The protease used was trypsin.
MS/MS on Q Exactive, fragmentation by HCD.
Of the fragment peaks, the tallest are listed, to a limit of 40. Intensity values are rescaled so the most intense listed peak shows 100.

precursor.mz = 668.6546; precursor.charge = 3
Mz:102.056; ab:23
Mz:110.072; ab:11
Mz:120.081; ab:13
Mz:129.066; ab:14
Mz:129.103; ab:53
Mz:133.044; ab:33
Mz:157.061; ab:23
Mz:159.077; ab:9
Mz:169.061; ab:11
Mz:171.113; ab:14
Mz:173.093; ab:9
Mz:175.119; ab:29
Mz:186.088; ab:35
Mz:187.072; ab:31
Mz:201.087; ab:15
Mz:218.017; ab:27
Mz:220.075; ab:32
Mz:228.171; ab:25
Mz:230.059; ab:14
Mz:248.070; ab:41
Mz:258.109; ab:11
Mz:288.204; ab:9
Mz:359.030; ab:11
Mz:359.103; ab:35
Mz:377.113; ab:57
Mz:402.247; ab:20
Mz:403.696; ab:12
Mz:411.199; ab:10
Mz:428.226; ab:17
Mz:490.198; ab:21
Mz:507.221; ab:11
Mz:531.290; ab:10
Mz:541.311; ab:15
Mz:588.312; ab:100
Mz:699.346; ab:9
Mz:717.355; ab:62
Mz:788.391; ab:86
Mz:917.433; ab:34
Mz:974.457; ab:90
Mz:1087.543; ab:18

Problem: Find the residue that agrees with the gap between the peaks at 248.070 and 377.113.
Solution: Delta = 129.043; match: glutamate (E) (residue mass 129.043).

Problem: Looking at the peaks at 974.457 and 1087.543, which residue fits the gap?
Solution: Delta = 113.086; match: leucine or isoleucine (L/I) (residue mass 113.084).

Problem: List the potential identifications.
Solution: C[Carbamidomethyl]SELK[GG]GQLGEAEGENLR, high

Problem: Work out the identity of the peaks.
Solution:
| m/z | ion |
|---|---|
| 175.119 | y1 +R |
| 288.204 | y2 +L |
| 402.247 | y3 +N |
| 531.290 | y4 +E |
| 588.312 | y5 +G |
| 717.355 | y6 +E |
| 788.391 | y7 +A |
| 974.457 | y9 +GE |
| 1087.543 | y10 +L |
| 248.070 | b2 +C[Carbamidomethyl]S |
| 377.113 | b3 +E |
| 490.198 | b4 +L |
| 699.346 | y6-H2O |
| 230.059 | b2-H2O |
| 359.103 | b3-H2O |
| 133.044 | a1 |
| 220.075 | a2 |
| 159.077 | int(GE-CO) |
| 169.061 | int(GE-H2O) |
| 171.113 | int(LG) |
| 173.093 | int(EA-CO) |
| 186.088 | int(GQ) |
| 187.072 | int(GE) |
| 201.087 | int(EA) |
| 258.109 | int(GEA) |
| 428.226 | int(K[GG]GQ) |
| 541.311 | int(LK[GG]GQ) |
| 102.056 | E immonium |

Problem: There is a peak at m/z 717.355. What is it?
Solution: m/z 717.355 is assigned as y6, that is, the last 6 residues (EGENLR), charge 1+.

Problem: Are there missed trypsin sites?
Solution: No site was missed.